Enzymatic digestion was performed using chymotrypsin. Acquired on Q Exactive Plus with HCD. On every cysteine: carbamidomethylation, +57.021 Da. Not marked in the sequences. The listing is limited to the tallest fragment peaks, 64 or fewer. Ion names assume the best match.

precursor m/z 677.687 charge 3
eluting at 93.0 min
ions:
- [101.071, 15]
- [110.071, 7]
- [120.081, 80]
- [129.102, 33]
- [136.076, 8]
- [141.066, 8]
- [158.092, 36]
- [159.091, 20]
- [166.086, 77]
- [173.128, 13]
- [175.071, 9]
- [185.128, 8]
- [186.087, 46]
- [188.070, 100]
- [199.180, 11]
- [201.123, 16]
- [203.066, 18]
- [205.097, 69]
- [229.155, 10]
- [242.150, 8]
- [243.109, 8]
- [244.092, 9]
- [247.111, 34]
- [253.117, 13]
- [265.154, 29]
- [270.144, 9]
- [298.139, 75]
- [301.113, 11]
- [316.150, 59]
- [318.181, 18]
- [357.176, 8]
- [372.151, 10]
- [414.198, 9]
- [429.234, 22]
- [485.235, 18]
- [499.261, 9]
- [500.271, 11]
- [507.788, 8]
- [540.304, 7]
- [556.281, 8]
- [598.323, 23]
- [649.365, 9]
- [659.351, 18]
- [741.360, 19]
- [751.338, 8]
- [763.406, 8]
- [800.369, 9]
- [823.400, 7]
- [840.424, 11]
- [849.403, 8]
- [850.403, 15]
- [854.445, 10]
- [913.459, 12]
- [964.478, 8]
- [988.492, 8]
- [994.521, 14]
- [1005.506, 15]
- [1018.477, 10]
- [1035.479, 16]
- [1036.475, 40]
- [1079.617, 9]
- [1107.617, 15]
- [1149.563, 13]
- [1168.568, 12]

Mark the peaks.
mz,ion
120.081,immonium F
166.086,y1
298.139,b3-H2O
316.150,b3
265.154,y2
429.234,b4
203.066,b2
1005.506,y9
101.071,immonium Q
913.459,b9
500.271,b5
301.113,internal GDQ
372.151,internal AGDQ
175.071,a2
414.198,internal GDQL
800.369,b8
244.092,internal AGD
357.176,internal DQL
243.109,internal NAG
763.406,y7
242.150,internal IAG

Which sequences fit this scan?
DSLIAGDQLINQKNAGQVF [99%]

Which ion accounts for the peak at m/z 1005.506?
m/z 1005.506 is y9: the last 9 residues (NQKNAGQVF), charge 1+.

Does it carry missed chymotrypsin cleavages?
Missed sites: 2, after L3 and L9.

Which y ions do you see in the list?
y1, y2, y7 and y9.